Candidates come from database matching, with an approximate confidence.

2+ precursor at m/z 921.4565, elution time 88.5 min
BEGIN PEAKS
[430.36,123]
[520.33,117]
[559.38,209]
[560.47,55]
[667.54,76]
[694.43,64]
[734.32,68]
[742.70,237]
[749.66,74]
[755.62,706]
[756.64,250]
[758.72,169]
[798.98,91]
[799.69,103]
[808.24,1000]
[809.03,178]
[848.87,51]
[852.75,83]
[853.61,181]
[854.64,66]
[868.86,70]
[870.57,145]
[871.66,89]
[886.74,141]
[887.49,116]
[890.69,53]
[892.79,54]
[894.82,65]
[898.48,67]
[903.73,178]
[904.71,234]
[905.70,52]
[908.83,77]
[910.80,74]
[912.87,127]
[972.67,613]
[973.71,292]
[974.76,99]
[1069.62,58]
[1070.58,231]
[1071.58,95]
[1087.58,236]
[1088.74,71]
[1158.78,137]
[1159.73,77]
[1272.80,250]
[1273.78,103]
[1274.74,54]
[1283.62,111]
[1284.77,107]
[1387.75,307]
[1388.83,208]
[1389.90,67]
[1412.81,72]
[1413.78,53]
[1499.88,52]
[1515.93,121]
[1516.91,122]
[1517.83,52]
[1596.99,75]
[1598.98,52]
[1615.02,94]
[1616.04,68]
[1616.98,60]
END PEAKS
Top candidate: VQVQDNE[+57.0215]GC[+57.0215]PVEALVK
Certainty: 90%
Modifications: carbamidomethylation on E7 and carbamidomethylation on C9
Calculated monoisotopic mass: 1840.8989 Da
Precursor error: -0.3 ppm
Share of listed intensity explained: 72%
Backbone bonds with an ion: 9 of 15
Protein match: Filamin-A (FLNA, P21333)
Residues: 709-724
Observed mass: 1840.898 Da
Assigned peaks: {"y4": 430.36, "y5": 559.38, "y5 13C": 560.47, "b6-NH3": 667.54, "y12++": 694.43, "y13-H2O++": 749.66, "y7": 755.62, "y7 13C": 756.64, "y13++": 758.72, "y14++": 808.24, "b7-NH3": 853.61, "b7-NH3 13C": 854.64, "b7": 870.57, "b7 13C": 871.66, "prec-H2O++": 912.87, "y9": 972.67, "y9 13C": 973.71, "b9-H2O": 1069.62, "b9-NH3": 1070.58, "b9-NH3 13C": 1071.58, "b9": 1087.58, "b9 13C": 1088.74, "y10": 1158.78, "y10 13C": 1159.73, "y11": 1272.80, "y11 13C": 1273.78, "b11": 1283.62, "b11 13C": 1284.77, "y12": 1387.75, "y12 13C": 1388.83, "b12": 1412.81, "b12 13C": 1413.78, "y13": 1515.93, "y13 13C": 1516.91, "y14": 1615.02, "y14 13C": 1616.04}

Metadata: This one is from Homo sapiens. Sample conditions: material: carotid atherosclerotic plaque tissue; clinical group: carotid atherosclerosis; method: SDS-PAGE in-gel tryptic digest, label-free LC-MS/MS; fraction: gel band 1. The sample was digested using trypsin. Ions fragmented via CID. The fragment scans are low resolution (about ±0.5 m/z).